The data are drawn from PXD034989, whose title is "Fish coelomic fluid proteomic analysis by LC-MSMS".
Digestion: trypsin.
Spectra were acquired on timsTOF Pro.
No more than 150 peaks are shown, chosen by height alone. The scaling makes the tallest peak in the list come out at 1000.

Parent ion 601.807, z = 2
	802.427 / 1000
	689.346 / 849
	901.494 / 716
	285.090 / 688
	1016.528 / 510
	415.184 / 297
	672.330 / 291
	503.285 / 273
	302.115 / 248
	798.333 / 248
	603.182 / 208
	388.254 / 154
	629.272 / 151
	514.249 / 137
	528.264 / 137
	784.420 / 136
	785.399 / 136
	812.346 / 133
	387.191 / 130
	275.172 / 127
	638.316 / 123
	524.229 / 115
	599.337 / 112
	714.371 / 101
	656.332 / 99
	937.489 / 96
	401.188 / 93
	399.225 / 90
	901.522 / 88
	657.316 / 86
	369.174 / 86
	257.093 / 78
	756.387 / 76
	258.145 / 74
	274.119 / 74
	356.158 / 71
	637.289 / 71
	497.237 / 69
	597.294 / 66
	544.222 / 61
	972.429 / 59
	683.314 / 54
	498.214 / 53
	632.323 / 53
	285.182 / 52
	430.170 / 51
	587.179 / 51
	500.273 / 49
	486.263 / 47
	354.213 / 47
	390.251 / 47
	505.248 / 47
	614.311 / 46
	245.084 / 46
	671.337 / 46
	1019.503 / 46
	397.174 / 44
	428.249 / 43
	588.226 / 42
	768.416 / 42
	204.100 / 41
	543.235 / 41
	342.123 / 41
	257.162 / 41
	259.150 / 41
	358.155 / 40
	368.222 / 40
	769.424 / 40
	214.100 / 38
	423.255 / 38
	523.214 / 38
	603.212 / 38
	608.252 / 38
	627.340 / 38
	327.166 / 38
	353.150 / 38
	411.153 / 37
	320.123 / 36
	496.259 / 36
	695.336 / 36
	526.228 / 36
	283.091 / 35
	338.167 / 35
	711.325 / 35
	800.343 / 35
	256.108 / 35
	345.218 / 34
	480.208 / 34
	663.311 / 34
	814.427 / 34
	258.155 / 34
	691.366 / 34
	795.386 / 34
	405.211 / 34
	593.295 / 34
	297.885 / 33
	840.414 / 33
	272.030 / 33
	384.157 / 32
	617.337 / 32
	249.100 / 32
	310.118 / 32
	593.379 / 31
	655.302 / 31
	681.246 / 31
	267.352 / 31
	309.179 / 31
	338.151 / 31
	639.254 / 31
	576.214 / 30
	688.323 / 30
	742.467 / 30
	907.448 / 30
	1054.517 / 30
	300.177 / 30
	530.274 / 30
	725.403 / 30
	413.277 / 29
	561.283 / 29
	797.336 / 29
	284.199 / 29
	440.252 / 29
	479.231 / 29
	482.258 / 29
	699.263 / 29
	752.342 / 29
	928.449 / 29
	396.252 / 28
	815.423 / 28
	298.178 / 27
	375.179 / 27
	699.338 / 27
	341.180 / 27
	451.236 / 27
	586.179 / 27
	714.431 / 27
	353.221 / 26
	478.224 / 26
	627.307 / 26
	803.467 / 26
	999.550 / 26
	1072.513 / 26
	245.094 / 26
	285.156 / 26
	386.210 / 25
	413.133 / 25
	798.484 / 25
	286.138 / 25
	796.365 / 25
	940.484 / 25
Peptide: WDVLGEDIQK
Estimated probability: 99%
Next best: nothing close
Modifications: none
Chemical formula: C54H83N13O18
Theoretical neutral mass: 1201.5979 Da
Matched intensity: 45%
Bonds covered: 8 of 9
Precursor neutral mass: 1201.599 Da
Residues whose order the peaks leave open: Q9-K10
Fragment assignments: 275.172 is y2, 388.254 is y3, 503.285 is y4, 632.323 is y5, 689.346 is y6, 802.427 is y7, 901.494 is y8, 1016.528 is y9, 302.115 is b2, 401.188 is b3, 928.449 is b8, 257.162 is y2-H2O, 258.145 is y2-NH3, 486.263 is y4-NH3, 614.311 is y5-H2O, 671.337 is y6-H2O, 672.330 is y6-NH3, 784.420 is y7-H2O, 785.399 is y7-NH3, 496.259 is b4-H2O, 797.336 is b7-H2O, 274.119 is a2, 593.295 is precursor-NH3²⁺, 399.225 is VLGE internal, 415.184 is LGED internal